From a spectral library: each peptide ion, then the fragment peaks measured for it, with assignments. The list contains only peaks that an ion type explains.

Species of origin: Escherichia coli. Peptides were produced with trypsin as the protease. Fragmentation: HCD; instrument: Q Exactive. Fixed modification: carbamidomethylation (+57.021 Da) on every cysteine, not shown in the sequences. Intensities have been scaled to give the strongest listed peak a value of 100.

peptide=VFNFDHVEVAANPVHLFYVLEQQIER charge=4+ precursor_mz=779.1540
219.149; 80 [a2],
223.155; 17 [int HL-CO],
243.133; 12 [int LE],
247.144; 25 [b2],
251.150; 25 [int HL],
262.118; 15 [int FN],
304.161; 30 [y2],
334.187; 14 [int PVH],
417.245; 26 [y3],
514.204; 15 [int NFDH],
528.279; 14 [y4-NH3],
545.304; 43 [y4],
656.337; 26 [y5-NH3],
672.323; 11 [b12^2],
673.362; 81 [y5],
784.393; 11 [y6-H2O],
787.918; 16 [y12^2],
802.404; 100 [y6],
830.403; 39 [b15-NH3^2],
838.912; 41 [b15^2],
859.409; 16 [b7],
895.455; 33 [b16^2],
915.488; 72 [y7],
968.987; 37 [b17^2],
988.450; 33 [b8],
1014.552; 42 [y8],
1050.523; 31 [b18^2],
1087.520; 20 [b9],
1100.058; 14 [b19^2],
1158.562; 13 [b10],
1177.620; 49 [y9],
1229.591; 11 [b11],
1324.688; 76 [y10],
1343.636; 25 [b12],
1437.771; 47 [y11],
1440.698; 11 [b13],
1539.758; 20 [b14],
1574.833; 37 [y12]
Chance of being right: 99%

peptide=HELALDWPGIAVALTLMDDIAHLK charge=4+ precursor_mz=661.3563
215.140; 30 [int LT],
242.148; 30 [int GIA],
267.107; 75 [b2],
268.165; 64 [int PGI],
339.202; 43 [int PGIA],
362.181; 48 [b3-H2O],
397.254; 32 [y3],
451.230; 44 [b4],
468.293; 24 [y4],
509.310; 38 [int PGIAVA],
564.312; 24 [b5],
581.374; 21 [y5],
679.335; 100 [b6],
811.423; 29 [y7],
865.423; 31 [b7],
942.473; 56 [y8],
1055.555; 44 [y9],
1156.609; 41 [y10],
1340.718; 34 [y12]
Chance of being right: 99%

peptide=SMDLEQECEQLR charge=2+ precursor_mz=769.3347
158.092; 5 [y1-NH3],
175.119; 42 [y1],
191.085; 59 [a2],
201.123; 31 [int DL-CO],
215.139; 7 [int LE-CO],
219.079; 35 [b2],
229.117; 13 [int DL],
240.097; 12 [int EQ-H2O],
243.133; 9 [int LE],
247.074; 10 [int MD],
258.108; 9 [int EQ],
288.203; 14 [y2],
290.080; 5 [int EC],
316.095; 5 [b3-H2O],
334.106; 100 [b3],
358.160; 6 [int DLE],
371.194; 4 [int LEQ],
416.260; 15 [y3],
419.194; 6 [a4],
447.188; 5 [b4],
472.715; 7 [y7-H2O^2],
545.306; 13 [y4],
576.232; 5 [b5],
705.334; 37 [y5],
816.360; 5 [y6-H2O],
834.375; 34 [y6],
944.428; 9 [y7-H2O],
945.410; 20 [y7-NH3],
962.434; 62 [y7],
1073.467; 10 [y8-H2O],
1074.445; 7 [y8-NH3],
1091.473; 48 [y8],
1204.561; 17 [y9],
1319.582; 20 [y10]
Chance of being right: 99%

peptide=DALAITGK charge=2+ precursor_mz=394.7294
74.060; 3 [imm T],
84.081; 7 [imm K-NH3],
86.097; 100 [imm L/I],
88.039; 3 [a1],
129.102; 11 [y1-H2O],
130.086; 5 [y1-NH3],
147.113; 9 [y1],
157.133; 10 [int AL-CO],
159.076; 32 [a2],
185.128; 7 [int AL],
186.123; 4 [y2-H2O],
187.071; 13 [b2],
197.128; 2 [int IT-H2O],
204.134; 15 [y2],
215.139; 2 [int IT],
286.175; 1 [int AIT],
287.171; 2 [y3-H2O],
300.154; 2 [b3],
305.182; 21 [y3],
418.265; 7 [y4],
489.302; 10 [y5],
602.384; 4 [y6]
Chance of being right: 99%